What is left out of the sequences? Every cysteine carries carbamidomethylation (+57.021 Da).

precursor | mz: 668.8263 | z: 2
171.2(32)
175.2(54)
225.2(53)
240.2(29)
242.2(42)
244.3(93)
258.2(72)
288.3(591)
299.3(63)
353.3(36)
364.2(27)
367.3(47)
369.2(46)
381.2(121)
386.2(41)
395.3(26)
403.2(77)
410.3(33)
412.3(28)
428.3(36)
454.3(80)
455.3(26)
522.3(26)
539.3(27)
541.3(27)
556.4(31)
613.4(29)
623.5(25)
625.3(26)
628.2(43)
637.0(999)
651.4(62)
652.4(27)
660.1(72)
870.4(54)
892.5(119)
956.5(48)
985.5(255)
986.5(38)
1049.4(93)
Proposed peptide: SHRPPM[Oxidation]PDDLR, 0.99
Matched intensity: 34%
Bond coverage: 6 of 10
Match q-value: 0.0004
Observed mass: 1335.638 Da
Order taken from the database: P4-D8
Assigned peaks:
171.2(32) <none>
175.2(54) <y1>
225.2(53) <b2>
240.2(29) <none>
242.2(42) <none>
244.3(93) <none>
258.2(72) <none>
288.3(591) <y2>
299.3(63) <none>
353.3(36) <a3>
364.2(27) <b3-17>
367.3(47) <none>
369.2(46) <none>
381.2(121) <b3>
386.2(41) <y3-17>
395.3(26) <none>
403.2(77) <y3>
410.3(33) <none>
412.3(28) <none>
428.3(36) <none>
454.3(80) <none>
455.3(26) <none>
522.3(26) <none>
539.3(27) <none>
541.3(27) <none>
556.4(31) <none>
613.4(29) <none>
623.5(25) <none>
625.3(26) <y10^2+>
628.2(43) <none>
637.0(999) <none>
651.4(62) <none>
652.4(27) <none>
660.1(72) <p-18^2+>
870.4(54) <none>
892.5(119) <none>
956.5(48) <y8>
985.5(255) <none>
986.5(38) <none>
1049.4(93) <b9>

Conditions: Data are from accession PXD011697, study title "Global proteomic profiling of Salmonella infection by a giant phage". The sample derives from Salmonella phage SPN3US. The sample: material: cells; medium: M9CA medium with glucose. Proteins were subjected to digestion with trypsin. Run on Orbitrap Fusion Lumos. Fragment masses are of low resolution, good to about 0.5 m/z.